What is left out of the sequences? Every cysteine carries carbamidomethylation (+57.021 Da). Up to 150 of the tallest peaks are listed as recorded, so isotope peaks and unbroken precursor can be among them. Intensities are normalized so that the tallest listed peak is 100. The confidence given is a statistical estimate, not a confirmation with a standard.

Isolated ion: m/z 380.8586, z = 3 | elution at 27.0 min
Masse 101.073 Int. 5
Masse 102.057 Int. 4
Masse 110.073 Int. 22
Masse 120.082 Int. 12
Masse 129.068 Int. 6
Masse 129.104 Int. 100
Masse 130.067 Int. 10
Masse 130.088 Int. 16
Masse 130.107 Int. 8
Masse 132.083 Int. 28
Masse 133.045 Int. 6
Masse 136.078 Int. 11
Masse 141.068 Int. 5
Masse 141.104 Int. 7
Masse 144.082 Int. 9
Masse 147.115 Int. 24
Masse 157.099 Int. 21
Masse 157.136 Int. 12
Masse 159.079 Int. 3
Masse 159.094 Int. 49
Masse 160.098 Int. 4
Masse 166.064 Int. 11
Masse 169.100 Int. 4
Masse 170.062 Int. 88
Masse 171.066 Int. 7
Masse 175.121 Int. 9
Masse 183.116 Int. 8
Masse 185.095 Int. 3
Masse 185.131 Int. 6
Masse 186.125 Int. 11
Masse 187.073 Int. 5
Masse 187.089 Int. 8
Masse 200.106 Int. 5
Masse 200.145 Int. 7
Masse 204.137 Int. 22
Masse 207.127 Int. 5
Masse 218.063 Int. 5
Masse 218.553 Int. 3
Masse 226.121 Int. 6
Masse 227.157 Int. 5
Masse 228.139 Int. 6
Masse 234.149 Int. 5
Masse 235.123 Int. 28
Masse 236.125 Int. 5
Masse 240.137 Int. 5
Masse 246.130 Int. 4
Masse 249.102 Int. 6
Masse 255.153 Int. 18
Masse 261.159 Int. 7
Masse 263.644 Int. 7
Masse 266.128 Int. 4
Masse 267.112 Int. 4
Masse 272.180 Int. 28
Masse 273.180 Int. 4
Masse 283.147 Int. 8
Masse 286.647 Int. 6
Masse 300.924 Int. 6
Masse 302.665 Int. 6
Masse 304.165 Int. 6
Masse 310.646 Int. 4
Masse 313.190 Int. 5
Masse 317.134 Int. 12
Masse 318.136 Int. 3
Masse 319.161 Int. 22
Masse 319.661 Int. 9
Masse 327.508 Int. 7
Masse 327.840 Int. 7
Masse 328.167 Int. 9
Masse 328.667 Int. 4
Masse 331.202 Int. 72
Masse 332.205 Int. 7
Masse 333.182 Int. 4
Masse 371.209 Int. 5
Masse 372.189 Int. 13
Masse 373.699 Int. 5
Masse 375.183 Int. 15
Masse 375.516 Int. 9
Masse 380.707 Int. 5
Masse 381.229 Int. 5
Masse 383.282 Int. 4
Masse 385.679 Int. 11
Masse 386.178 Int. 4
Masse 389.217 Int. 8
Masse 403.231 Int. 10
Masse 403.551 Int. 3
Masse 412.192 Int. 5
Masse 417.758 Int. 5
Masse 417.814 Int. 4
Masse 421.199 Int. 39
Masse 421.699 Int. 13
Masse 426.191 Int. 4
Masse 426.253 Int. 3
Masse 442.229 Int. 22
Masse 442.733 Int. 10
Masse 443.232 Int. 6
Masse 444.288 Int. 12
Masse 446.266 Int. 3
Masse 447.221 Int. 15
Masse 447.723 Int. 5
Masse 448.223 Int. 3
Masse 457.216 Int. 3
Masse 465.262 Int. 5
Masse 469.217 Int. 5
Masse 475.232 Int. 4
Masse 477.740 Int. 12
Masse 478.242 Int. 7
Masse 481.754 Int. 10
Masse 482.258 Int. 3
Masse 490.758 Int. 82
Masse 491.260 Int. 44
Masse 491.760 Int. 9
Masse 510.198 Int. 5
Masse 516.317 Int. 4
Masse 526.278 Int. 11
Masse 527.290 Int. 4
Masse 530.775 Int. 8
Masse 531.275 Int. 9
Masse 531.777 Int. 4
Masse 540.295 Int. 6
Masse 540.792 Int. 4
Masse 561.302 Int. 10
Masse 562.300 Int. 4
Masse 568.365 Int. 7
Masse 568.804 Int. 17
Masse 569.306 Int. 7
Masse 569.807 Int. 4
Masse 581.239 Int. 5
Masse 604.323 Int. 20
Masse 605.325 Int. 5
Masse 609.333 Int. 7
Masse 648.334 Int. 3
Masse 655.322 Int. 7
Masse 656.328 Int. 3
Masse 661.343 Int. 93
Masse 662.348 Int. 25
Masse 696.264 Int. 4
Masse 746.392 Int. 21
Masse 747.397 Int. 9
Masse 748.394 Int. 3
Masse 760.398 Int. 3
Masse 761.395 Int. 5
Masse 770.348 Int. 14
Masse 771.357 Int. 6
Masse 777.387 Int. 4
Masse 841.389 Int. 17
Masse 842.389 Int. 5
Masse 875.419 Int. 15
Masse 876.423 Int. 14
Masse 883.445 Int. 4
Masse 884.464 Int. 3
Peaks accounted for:
147.115  y1
261.159  y2
389.217  y3
526.278  y4
263.644  y4++
655.322  y5
328.167  y5++
770.348  y6
385.679  y6++
841.389  y7
421.199  y7++
477.740  y8++
371.209  b3
129.104  y1-H2O
130.088  y1-NH3
372.189  y3-NH3
319.161  y5-H2O++
412.192  y7-H2O++
272.180  a2
375.183  p-NH3+++
510.198  internal DEHQ
101.073  Q immonium
102.057  E immonium
110.073  H immonium
159.094  W immonium
130.107  y1-H2O isotope
160.098  W immonium isotope
273.180  a2 isotope
319.661  y5-H2O++ isotope
328.667  y5++ isotope
375.516  p-NH3+++ isotope
386.178  y6++ isotope
421.699  y7++ isotope
478.242  y8++ isotope
656.328  y5 isotope
771.357  y6 isotope
842.389  y7 isotope
Match: WIADEHQNK - 0.99
Modifications: none
Mass error: +15.8 ppm
Intensity explained: 31%
Bonds covered: 8 of 8
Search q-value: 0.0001
Protein's organism: Carnobacterium maltaromaticum
Order not shown by the fragments: none

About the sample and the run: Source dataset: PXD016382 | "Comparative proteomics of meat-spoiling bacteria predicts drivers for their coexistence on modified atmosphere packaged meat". Conditions of this sample: material: bacterial cells; medium: meat simulation medium; time: exponential growth phase. Enzyme: trypsin. Data were collected with HCD fragmentation on Q Exactive HF-X.